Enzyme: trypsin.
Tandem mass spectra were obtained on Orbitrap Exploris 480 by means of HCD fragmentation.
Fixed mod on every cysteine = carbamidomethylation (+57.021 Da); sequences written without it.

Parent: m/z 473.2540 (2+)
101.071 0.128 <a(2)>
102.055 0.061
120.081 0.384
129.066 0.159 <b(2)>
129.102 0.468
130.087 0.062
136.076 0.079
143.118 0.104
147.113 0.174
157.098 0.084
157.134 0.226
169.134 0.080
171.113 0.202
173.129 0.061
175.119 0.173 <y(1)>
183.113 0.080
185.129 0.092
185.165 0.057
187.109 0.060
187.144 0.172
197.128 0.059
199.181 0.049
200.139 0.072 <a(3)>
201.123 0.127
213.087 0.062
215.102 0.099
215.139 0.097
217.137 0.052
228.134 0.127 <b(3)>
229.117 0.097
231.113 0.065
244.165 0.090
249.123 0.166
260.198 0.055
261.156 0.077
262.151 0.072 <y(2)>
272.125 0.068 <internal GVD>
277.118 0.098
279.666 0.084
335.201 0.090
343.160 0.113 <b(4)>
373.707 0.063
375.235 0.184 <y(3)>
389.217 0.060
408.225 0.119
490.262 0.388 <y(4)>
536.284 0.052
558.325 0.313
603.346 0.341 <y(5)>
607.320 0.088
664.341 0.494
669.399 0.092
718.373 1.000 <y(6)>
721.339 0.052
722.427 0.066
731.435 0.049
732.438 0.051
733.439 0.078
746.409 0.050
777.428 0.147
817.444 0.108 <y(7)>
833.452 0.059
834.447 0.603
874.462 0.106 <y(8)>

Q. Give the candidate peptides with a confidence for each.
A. AGVDIDLSR 0.99

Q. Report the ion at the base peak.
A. Ion y(6) is the peak at m/z 718.373: the last 6 residues (DIDLSR), charge 1+.

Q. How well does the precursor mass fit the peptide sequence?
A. From the calculated m/z, 473.2536, an error of +0.8 ppm follows.

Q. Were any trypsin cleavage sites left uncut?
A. No.